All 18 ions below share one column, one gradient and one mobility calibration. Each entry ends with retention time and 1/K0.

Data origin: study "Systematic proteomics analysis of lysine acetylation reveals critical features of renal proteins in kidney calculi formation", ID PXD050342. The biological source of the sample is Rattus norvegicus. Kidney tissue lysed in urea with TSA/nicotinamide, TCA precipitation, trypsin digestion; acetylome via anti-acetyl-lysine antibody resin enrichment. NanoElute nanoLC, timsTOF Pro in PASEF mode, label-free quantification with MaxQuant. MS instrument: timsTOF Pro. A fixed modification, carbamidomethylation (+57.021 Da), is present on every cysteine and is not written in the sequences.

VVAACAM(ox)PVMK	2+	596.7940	23.9	0.924
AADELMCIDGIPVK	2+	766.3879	65.3	1.043
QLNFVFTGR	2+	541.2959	55.6	0.876
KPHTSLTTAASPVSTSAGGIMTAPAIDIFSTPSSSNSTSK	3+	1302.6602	70.5	1.242
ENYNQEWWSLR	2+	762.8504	61.0	1.043
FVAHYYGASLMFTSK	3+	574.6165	55.6	0.823
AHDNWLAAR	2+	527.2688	20.4	0.879
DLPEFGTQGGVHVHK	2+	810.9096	31.6	1.118
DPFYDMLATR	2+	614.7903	67.6	0.921
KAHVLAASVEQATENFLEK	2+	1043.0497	55.6	1.240
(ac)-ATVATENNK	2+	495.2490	8.5	0.857
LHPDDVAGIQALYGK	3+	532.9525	50.1	0.770
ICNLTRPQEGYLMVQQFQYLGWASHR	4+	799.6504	77.3	1.013
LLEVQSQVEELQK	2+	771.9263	48.1	1.078
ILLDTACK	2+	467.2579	26.9	0.825
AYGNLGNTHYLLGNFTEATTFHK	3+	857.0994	63.2	1.142
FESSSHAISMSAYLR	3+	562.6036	44.3	0.888
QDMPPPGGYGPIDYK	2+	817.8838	44.2	1.092